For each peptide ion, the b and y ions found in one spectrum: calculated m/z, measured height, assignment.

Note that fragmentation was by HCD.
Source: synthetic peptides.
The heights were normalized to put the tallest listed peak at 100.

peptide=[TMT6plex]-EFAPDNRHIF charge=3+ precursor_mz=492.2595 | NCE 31
{1059.542, 4} b7
{903.441, 4} b6
{898.453, 27} y7
{801.400, 13} y6
{789.398, 37} b5
{686.373, 14} y5
{655.346, 6} b9++
{598.804, 100} b8++
{577.318, 51} b3
{530.275, 64} b7++
{506.281, 48} b2
{449.730, 11} y7++
{359.213, 21} b1
{343.690, 10} y5++
{279.170, 5} y2
{166.086, 30} y1

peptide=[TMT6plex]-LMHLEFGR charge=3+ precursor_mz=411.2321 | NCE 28
{758.394, 4} y6
{621.336, 61} y5
{611.354, 56} b3
{529.289, 1} b7++
{508.251, 81} y4
{500.778, 1} b6++
{474.295, 100} b2
{445.221, 3} y7++
{427.244, 15} b5++
{379.701, 8} y6++
{379.209, 49} y3
{362.723, 10} b4++
{343.254, 23} b1
{311.171, 4} y5++
{306.180, 63} b3++
{232.140, 5} y2
{175.119, 6} y1

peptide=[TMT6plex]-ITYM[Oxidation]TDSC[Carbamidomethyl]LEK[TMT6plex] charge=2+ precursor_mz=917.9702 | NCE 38
{1081.540, 16} y7
{980.492, 36} y6
{970.475, 5} b6
{865.465, 66} y5
{778.433, 18} y4
{754.401, 5} b4
{618.402, 22} y3
{607.365, 36} b3
{505.318, 42} y2
{444.302, 66} b2
{376.276, 100} y1
{343.254, 95} b1

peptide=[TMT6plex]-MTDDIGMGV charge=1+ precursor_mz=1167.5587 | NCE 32
{1050.480, 9} b8
{993.458, 14} b7
{862.418, 31} b6
{805.396, 22} b5
{692.312, 100} b4
{577.285, 28} b3
{462.258, 7} b2
{361.211, 16} b1

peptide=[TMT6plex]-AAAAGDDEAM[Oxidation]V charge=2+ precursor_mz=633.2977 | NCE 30
{1001.474, 100} b9
{930.437, 98} b8
{801.394, 81} b7
{686.367, 60} b6
{571.340, 17} b5
{514.319, 61} b4
{443.282, 38} b3
{336.159, 20} y3
{265.122, 76} y2

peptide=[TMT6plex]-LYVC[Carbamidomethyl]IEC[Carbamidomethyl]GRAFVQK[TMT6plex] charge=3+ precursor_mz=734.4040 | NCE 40
{1596.819, 9} y11
{1436.788, 6} y10
{1323.704, 9} y9
{1224.595, 6} b8
{1194.661, 9} y8
{1167.574, 9} b7
{1034.631, 6} y7
{1007.543, 38} b6
{929.979, 44} y13++
{913.468, 6} b13++
{878.501, 25} b5
{849.439, 9} b12++
{848.447, 19} y12++
{821.508, 34} y5
{799.905, 9} b11++
{798.913, 19} y11++
{765.417, 59} b4
{750.471, 31} y4
{718.898, 9} y10++
{690.852, 12} b9++
{662.356, 6} y9++
{605.386, 59} b3
{603.403, 38} y3
{597.834, 31} y8++
{517.819, 6} y7++
{506.318, 78} b2
{504.334, 53} y2
{376.276, 91} y1
{343.254, 100} b1

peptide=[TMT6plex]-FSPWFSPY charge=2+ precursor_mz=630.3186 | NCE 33
{981.503, 30} b6
{894.471, 29} b5
{747.403, 32} b4
{561.323, 2} b3
{464.271, 23} b2
{377.239, 7} b1
{366.166, 14} y3
{279.134, 100} y2
{182.081, 3} y1

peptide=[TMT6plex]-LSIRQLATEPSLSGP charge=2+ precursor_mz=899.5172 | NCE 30
{1682.964, 2} b14
{1625.942, 4} b13
{1538.910, 7} b12
{1455.780, 8} y14
{1425.826, 7} b11
{1255.664, 2} y12
{1241.741, 48} b9
{1112.699, 9} b8
{1011.651, 11} b7
{940.614, 9} b6
{858.420, 1} y9
{841.986, 66} b14++
{827.530, 4} b5
{813.475, 100} b13++
{787.383, 2} y8
{769.959, 77} b12++
{713.417, 59} b11++
{686.336, 6} y7
{669.901, 18} b10++
{621.374, 68} b9++
{557.293, 64} y6
{556.853, 6} b8++
{543.370, 5} b3
{506.329, 4} b7++
{460.240, 3} y5
{430.286, 7} b2
{373.208, 8} y4
{343.254, 19} b1
{260.124, 27} y3
{173.092, 43} y2
{116.071, 40} y1

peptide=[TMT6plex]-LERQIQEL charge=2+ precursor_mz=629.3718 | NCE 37
{997.599, 10} b6
{915.489, 27} y7
{869.541, 17} b5
{786.447, 24} y6
{756.457, 8} b4
{628.398, 32} b3
{563.825, 100} b7++
{499.303, 94} b6++
{472.297, 34} b2
{435.274, 34} b5++
{389.203, 8} y3
{378.732, 35} b4++
{343.254, 21} b1
{261.145, 6} y2
{132.102, 27} y1

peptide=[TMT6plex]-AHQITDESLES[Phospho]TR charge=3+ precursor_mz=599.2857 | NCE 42
{895.484, 1} b6
{679.409, 3} b4
{566.325, 36} b3
{448.245, 6} b6++
{438.266, 100} b2
{390.732, 1} b5++
{340.208, 5} b4++
{301.207, 33} b1
{283.666, 65} b3++
{276.167, 12} y2
{219.637, 15} b2++
{175.119, 19} y1